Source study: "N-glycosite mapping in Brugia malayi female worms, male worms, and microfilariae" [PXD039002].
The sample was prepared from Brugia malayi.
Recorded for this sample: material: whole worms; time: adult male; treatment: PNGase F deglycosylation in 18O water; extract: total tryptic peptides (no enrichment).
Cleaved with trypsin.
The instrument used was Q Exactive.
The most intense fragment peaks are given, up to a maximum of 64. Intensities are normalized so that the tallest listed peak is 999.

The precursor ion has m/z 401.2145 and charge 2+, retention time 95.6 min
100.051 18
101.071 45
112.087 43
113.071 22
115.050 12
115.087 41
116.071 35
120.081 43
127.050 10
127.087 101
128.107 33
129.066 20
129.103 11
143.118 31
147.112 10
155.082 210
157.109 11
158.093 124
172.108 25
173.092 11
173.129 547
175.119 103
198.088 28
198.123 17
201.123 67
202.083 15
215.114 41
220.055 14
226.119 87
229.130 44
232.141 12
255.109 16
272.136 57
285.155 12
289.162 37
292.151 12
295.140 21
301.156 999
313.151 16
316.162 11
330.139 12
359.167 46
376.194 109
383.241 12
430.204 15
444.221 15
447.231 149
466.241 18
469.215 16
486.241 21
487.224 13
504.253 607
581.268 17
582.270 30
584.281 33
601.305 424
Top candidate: SLPGASGGR
Confidence in the match: 0.99
Monoisotopic mass: 800.4141 Da; Precursor error: +0.5 ppm; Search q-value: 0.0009; Protein: BMA-IFB-1, isoform c (Bma-ifb-1, A0A1P6BX56); Location: 10-18; Neutral mass: 800.414 Da; Order taken from the database: S1-L2
Ions assigned:
* 101.071 = int(GA-CO)
* 112.087 = imm R-NH3
* 115.050 = int(GG)
* 127.087 = int(PG-CO)
* 129.066 = int(GA)
* 155.082 = int(PG)
* 157.109 = y1-H2O
* 158.093 = y1-NH3
* 173.129 = a2
* 175.119 = y1
* 201.123 = b2
* 202.083 = int(SGG)
* 215.114 = y2-NH3
* 226.119 = int(PGA)
* 232.141 = y2
* 272.136 = y3-NH3
* 289.162 = y3
* 292.151 = y7-H2O²⁺
* 301.156 = y7²⁺
* 313.151 = int(PGAS)
* 359.167 = y4-NH3
* 376.194 = y4
* 430.204 = y5-NH3
* 447.231 = y5
* 486.241 = y6-H2O
* 487.224 = y6-NH3
* 504.253 = y6
* 584.281 = y7-NH3
* 601.305 = y7